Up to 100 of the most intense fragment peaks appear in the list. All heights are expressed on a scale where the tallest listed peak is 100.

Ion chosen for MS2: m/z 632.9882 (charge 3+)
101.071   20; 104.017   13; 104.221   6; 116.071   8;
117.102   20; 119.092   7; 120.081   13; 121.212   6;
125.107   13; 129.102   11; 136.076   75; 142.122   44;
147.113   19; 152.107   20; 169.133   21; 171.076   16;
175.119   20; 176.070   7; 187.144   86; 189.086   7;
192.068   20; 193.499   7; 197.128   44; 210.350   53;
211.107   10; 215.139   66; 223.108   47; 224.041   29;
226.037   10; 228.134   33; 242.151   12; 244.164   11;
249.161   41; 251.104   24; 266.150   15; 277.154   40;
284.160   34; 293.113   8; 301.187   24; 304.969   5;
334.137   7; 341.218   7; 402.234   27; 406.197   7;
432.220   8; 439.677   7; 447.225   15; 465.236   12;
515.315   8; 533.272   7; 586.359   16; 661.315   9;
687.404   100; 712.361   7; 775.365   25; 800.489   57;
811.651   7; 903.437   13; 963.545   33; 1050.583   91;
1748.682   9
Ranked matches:
1) LYEYIQLAQNQTQER: 99%
Modifications: none
Formula: C83H129N23O28
Calculated mass: 1895.9377 Da
Error: +2.6 ppm
Matched intensity: 18%
Precursor neutral mass: 1895.943 Da
Residues whose order the peaks leave open: L1-Y2, Y4-A8, Q13-E14
Peak identities: 101.071 [immonium Q]; 136.076 [immonium Y]; 175.119 [y1]; 249.161 [a2]; 277.154 [b2]; 406.197 [b3]; 432.220 [y3]; 533.272 [y4]; 661.315 [y5]; 775.365 [y6]; 903.437 [y7]

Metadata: Organism(s): Bacillus subtilis subsp. subtilis str. 168. Sample details: strain: 168. Proteins were cut into peptides with trypsin. Recorded on Q Exactive.